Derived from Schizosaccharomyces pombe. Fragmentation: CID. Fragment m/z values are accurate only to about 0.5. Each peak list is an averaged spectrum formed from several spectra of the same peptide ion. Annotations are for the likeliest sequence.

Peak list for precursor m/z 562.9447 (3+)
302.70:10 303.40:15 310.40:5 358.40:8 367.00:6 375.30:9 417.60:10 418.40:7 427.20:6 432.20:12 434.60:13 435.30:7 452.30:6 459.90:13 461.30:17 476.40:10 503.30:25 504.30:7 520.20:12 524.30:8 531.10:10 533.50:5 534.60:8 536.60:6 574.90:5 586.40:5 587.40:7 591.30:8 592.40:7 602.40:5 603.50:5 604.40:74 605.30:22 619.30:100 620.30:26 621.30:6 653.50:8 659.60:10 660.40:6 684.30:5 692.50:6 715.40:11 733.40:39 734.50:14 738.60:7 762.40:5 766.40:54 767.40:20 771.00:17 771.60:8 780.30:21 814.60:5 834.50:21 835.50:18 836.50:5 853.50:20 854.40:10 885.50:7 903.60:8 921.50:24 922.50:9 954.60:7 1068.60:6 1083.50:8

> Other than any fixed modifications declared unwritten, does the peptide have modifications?
None.

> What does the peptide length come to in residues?
The peptide is 14 residues long.

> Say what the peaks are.
432.20  y3+
503.30  y4+
604.40  y5+
302.70  y5++
733.40  y6+
834.50  y7+
921.50  y8+
461.30  y8++
1068.60  y9+
619.30  b5+
766.40  b6+
853.50  b7+
427.20  b7++
954.60  b8+
1083.50  b9+
771.00  b13++
586.40  y5-H2O+
587.40  y5-NH3+
715.40  y6-H2O+
452.30  y8-H2O++
602.40  b5-NH3+
591.30  a5+
504.30  y4+ M+1
605.30  y5+ M+1
620.30  b5+ M+1
734.50  y6+ M+1
767.40  b6+ M+1
854.40  b7+ M+1
922.50  y8+ M+1

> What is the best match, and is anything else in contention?
- RYNNAFSTETAERK (confident)

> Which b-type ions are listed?
b5, b6, b7, b8, b9 and b13.

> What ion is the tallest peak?
What appears at m/z 619.30 is b5+, namely the first 5 residues (RYNNA), charge 1+.

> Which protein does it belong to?
Dynamin-related protein dnm1 (dnm1, Q09748), residues 612 to 625.

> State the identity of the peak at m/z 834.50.
At m/z 834.50: y7+, corresponding to the last 7 residues (TETAERK), charge 1+.